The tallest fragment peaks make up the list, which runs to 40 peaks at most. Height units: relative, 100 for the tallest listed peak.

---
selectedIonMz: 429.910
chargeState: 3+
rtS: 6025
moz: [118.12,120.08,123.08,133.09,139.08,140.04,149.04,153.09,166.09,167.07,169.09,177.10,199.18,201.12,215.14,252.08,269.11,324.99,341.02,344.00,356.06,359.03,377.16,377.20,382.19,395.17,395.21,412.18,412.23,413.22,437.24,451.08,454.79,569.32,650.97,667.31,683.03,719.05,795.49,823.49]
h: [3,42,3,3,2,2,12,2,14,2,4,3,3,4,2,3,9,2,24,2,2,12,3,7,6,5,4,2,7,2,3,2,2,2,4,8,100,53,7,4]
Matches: {"MHIKSIILEGF": 0.90}
Modified residues: none
Calculated monoisotopic mass: 1286.7057 Da
Intensity explained: 22%
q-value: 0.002
Protein's organism: Homo sapiens
Precursor neutral mass: 1286.708 Da
Order not shown by the fragments: M1-H2, K4-I7, L8-G10
Annotation:
- 166.09: y1
- 269.11: b2
- 382.19: b3
- 823.49: b7
- 795.49: a7
- 120.08: imm. F

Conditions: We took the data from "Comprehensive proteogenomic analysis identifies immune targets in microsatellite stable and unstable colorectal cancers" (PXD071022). The sample is from Homo sapiens. Sample details: material: primary tumor tissue (colon); clinical group: colorectal adenocarcinoma; extract: HLA class I peptides (W6/32 immunoprecipitation). Proteolytic digestion was not part of the sample preparation. Mass spectrometer: Orbitrap Ascend.